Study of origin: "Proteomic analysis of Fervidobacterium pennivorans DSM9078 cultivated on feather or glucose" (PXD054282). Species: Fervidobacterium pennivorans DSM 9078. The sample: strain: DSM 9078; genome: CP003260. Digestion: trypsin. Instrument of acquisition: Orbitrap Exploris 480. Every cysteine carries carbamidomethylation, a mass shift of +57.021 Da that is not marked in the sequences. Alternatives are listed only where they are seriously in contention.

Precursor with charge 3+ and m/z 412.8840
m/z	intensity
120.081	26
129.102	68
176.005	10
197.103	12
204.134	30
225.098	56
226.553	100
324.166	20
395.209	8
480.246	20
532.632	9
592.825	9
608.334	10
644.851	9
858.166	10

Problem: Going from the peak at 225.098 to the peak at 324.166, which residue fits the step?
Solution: The gap equals 99.068 and corresponds to valine (V), which has a residue mass of 99.068.

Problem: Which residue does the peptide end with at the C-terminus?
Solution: That is lysine (K).

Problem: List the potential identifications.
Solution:
* SHVGTFKFEGK - 99%

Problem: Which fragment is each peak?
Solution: {"120.081": "imm(F)", "129.102": "y1-H2O", "197.103": "a2", "204.134": "y2", "225.098": "b2", "324.166": "b3", "480.246": "y4", "608.334": "y5"}

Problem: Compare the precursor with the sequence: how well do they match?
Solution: +0.2 ppm, based on a calculated m/z of 412.8839.

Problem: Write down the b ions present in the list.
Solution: b2 and b3.

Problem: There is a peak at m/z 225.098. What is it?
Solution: m/z 225.098 is identified as b2, representing the first 2 residues (SH), charge 1+.

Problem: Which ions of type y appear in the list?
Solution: y2, y4 and y5.